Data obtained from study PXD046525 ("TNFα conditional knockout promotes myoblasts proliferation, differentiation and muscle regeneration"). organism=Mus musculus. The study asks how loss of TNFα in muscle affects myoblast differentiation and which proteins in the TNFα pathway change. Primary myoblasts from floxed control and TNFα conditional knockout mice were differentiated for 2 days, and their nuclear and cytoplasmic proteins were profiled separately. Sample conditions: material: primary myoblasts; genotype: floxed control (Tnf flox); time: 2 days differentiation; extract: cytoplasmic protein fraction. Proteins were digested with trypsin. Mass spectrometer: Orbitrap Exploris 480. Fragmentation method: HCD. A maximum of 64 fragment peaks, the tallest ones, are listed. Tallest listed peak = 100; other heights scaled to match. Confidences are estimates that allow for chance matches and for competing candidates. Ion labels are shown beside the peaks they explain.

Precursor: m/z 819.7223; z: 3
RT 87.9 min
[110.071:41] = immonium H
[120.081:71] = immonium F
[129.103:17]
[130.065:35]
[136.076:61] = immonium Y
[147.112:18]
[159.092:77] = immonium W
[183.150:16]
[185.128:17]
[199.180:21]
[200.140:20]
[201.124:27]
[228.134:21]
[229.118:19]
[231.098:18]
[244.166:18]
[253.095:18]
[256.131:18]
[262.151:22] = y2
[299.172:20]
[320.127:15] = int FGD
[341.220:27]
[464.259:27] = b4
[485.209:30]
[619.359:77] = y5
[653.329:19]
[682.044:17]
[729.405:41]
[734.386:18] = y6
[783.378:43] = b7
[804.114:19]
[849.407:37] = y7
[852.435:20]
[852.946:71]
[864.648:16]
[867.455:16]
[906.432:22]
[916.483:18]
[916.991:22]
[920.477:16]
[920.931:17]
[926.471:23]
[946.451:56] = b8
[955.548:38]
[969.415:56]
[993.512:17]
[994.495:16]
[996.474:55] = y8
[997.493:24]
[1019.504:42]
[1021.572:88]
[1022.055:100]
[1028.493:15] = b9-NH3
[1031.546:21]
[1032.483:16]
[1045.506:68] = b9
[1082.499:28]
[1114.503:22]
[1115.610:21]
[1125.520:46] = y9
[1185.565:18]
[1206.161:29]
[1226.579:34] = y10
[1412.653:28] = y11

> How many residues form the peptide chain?
Number of residues: 20.

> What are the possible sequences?
HNIVFGDYVWTEFDDPFLSR
Estimated probability: 99%

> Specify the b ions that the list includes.
b4, b7, b8 and b9.

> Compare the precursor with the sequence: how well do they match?
+0.6 ppm, based on a calculated m/z of 819.7218.

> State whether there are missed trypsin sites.
Zero.

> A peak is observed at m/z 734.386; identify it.
m/z 734.386 represents y6, namely the last 6 residues (DPFLSR), charge 1+.